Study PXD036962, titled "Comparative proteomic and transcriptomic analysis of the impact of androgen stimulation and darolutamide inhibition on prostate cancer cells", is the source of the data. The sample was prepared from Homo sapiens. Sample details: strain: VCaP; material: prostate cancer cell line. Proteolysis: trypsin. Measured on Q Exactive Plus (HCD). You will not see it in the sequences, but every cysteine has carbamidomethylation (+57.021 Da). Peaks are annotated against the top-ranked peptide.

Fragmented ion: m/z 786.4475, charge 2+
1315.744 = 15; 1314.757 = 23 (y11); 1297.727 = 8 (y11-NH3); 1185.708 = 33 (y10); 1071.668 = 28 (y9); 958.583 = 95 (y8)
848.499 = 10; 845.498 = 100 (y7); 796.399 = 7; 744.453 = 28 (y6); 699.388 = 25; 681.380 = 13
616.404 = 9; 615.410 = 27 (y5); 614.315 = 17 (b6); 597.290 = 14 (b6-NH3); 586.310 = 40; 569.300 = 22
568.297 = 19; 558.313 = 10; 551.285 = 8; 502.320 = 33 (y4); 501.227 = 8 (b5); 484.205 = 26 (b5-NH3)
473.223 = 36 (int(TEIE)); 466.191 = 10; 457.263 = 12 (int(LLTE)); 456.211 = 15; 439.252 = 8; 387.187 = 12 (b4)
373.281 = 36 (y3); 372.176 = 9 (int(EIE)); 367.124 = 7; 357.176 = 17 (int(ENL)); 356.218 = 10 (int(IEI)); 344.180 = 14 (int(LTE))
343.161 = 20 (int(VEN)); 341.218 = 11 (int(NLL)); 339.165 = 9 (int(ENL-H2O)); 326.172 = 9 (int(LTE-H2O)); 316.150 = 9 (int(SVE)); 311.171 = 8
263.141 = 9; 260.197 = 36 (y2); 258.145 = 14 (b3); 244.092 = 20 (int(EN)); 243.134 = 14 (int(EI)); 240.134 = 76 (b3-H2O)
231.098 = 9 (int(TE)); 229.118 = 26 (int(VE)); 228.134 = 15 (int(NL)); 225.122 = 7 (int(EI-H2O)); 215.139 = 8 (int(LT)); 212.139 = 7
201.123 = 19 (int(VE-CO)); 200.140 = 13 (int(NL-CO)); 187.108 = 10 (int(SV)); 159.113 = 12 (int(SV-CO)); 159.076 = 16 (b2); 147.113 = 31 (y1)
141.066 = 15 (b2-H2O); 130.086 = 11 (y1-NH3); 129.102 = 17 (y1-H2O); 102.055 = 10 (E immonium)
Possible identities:
* ASVENLLTEIEILK (99%)
Molecular formula: C70H122N16O24
Explained intensity: 81%
Backbone bonds with an ion: 12 of 13
Source protein: Serine/threonine-protein kinase ULK3 (ULK3, Q6PHR2)
Position in protein: 54-67
Taxon: Homo sapiens
Measured neutral mass: 1570.880 Da
Stretches of unproven order: A1-S2